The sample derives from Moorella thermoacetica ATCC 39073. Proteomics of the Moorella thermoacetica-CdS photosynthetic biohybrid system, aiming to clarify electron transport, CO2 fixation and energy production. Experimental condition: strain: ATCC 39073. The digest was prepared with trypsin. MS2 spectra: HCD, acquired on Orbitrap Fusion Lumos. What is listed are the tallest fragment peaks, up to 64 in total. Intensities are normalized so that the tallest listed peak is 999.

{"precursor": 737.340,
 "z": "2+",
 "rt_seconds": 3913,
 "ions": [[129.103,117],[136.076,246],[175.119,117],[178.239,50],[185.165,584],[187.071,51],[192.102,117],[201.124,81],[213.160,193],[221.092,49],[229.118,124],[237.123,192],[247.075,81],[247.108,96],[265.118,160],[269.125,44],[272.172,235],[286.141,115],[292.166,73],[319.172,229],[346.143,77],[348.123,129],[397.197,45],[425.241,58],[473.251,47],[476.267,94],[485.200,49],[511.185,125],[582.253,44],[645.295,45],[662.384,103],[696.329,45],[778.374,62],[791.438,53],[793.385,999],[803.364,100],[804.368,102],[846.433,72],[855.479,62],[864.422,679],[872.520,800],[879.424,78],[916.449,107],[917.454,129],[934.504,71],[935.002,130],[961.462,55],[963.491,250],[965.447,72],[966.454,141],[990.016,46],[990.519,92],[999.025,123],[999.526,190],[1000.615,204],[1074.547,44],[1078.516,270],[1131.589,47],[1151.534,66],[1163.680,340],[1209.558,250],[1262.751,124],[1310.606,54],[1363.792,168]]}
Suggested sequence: YTMDVAPYVDSGR [99%]
Monoisotopic mass: 1472.6606 Da | Explained intensity: 42% | Measured neutral mass: 1472.665 Da | Residues the ladder does not order: Y8-D10, S11-G12
Peak annotations:
793.385,y7
864.422,y8
1078.516,y10
1209.558,y11
963.491,y9
136.076,Y immonium
319.172,y3
237.123,a2
265.118,b2
348.123,int TMD
511.185,b4
175.119,y1
286.141,int DVA
247.108,b2-H2O
346.143,int MDV
1310.606,y12
696.329,y6
397.197,y7++